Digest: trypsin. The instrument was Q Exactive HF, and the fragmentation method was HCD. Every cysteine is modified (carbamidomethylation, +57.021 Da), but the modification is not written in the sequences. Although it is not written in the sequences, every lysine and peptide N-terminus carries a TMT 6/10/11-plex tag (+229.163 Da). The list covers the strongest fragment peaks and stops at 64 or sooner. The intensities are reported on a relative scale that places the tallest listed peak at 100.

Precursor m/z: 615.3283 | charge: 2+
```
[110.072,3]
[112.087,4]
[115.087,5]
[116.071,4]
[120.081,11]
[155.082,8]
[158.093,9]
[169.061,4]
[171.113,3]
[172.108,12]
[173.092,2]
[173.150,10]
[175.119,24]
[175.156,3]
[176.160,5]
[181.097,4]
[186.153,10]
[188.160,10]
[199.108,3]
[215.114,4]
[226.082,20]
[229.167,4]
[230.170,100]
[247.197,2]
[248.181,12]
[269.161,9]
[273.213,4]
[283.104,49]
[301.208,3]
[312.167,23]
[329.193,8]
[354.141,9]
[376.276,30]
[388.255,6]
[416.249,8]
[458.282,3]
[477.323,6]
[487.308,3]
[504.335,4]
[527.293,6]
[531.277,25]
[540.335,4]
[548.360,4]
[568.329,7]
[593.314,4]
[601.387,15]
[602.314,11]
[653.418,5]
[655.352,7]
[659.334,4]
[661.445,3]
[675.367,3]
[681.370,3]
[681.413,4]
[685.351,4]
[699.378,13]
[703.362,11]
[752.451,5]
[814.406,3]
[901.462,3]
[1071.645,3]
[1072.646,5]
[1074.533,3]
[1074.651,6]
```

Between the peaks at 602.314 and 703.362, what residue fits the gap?
Difference 101.048, in line with threonine (T) (residue mass 101.048).

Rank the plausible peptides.
WDATPTPGR
Chance of being right: 99%
Close rivals: none

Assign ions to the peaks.
m/z 112.087: imm R-NH3
m/z 158.093: y1-NH3+
m/z 175.119: y1+
m/z 215.114: y2-NH3+
m/z 230.170: whole tag
m/z 312.167: y3-NH3+
m/z 329.193: y3+
m/z 388.255: a1+
m/z 416.249: b1+
m/z 527.293: y5+
m/z 531.277: b2+
m/z 602.314: b3+
m/z 675.367: a4+
m/z 681.370: y7-H2O+
m/z 685.351: b4-H2O+
m/z 699.378: y7+
m/z 703.362: b4+
m/z 814.406: y8+
m/z 901.462: b6+